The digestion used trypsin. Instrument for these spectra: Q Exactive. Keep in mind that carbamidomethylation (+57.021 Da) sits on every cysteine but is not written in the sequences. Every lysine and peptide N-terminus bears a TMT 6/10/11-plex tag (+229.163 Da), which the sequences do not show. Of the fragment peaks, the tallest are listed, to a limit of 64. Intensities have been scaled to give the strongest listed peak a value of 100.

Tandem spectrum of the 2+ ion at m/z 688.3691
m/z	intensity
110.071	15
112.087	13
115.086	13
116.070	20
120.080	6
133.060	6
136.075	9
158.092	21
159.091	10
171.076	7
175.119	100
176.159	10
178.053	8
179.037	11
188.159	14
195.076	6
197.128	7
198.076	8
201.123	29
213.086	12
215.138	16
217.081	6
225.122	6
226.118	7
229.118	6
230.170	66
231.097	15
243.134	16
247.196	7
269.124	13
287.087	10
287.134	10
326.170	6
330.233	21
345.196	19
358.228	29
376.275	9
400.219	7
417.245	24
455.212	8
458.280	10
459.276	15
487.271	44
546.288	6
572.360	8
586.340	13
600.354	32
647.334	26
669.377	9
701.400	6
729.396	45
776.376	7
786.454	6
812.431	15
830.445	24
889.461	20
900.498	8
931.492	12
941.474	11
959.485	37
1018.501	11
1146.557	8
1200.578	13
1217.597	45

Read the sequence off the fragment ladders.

The 2+ precursor ion, m/z 688.3691, has neutral mass 1374.724 Da.

y ions in order from the C-terminus, measured from water plus a proton (19.018):
y1 175.119: +156.101 = R
y3 417.245: +242.126 = a gap that fits E + L/I (order open)
y4 546.288: +129.043 = E
y5 647.334: +101.046 = T
y6 776.376: +129.042 = E
y7 889.461: +113.085 = L/I
y8 1018.501: +129.040 = E
From the end of the y ladder to the whole peptide (MH+): 357.23 = Q with the terminal +229.16

b ladder, read from the N-terminal end, beginning with a proton (1.007):
b1 358.228: +357.221 = Q with the terminal +229.16
b2 487.271: +129.043 = E
b3 600.354: +113.083 = L/I
b4 729.396: +129.042 = E
b5 830.445: +101.049 = T
b6 959.485: +129.040 = E
How far from the last b ion to MH+ minus water? 398.24 = a gap of unknown composition

Partial sequence: QELETE<242.126>R. L = Leu or Ile.

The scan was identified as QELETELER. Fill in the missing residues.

- LE: calculated 242.127, observed 242.126
Its calculated mass is 1374.719 Da, and the precursor gives 1374.724.

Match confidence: 99%
Peaks accounted for:
* 112.087 = R-NH3 immonium
* 158.092 = y1-NH3
* 175.119 = y1
* 213.086 = internal ET-H2O
* 215.138 = internal EL-CO
* 225.122 = internal EL-H2O
* 230.170 = whole tag
* 231.097 = internal ET
* 243.134 = internal EL
* 287.134 = y2-NH3
* 330.233 = a1
* 358.228 = b1
* 400.219 = y3-NH3
* 417.245 = y3
* 459.276 = a2
* 487.271 = b2
* 546.288 = y4
* 572.360 = a3
* 600.354 = b3
* 647.334 = y5
* 701.400 = a4
* 729.396 = b4
* 776.376 = y6
* 812.431 = b5-H2O
* 830.445 = b5
* 889.461 = y7
* 931.492 = a6
* 941.474 = b6-H2O
* 959.485 = b6
* 1018.501 = y8